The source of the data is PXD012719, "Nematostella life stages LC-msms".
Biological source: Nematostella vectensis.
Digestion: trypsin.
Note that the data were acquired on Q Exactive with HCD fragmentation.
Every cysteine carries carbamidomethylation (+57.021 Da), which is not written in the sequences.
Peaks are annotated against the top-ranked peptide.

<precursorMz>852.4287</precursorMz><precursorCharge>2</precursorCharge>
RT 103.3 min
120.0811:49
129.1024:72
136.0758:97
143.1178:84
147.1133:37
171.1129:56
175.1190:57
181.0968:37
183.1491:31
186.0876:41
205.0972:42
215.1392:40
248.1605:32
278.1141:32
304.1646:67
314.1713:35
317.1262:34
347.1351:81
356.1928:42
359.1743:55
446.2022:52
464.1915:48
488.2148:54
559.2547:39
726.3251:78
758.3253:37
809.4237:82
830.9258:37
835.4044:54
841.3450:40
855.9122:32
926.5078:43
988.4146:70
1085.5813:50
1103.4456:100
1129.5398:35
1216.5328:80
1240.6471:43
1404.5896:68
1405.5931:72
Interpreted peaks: 147.1133 (y1 +K); 248.1605 (y2 +T); 926.5078 (y8); 1240.6471 (y10 +WQ); 278.1141 (b2 +[+43.0058]-AY); 129.1024 (y1-H2O); 347.1351 (b3-H2O); 446.2022 (b4-H2O); 136.0758 (immonium Y)
Best candidate: [+43.0058]-AYSVWQHAQQTLTK (confidence 35%)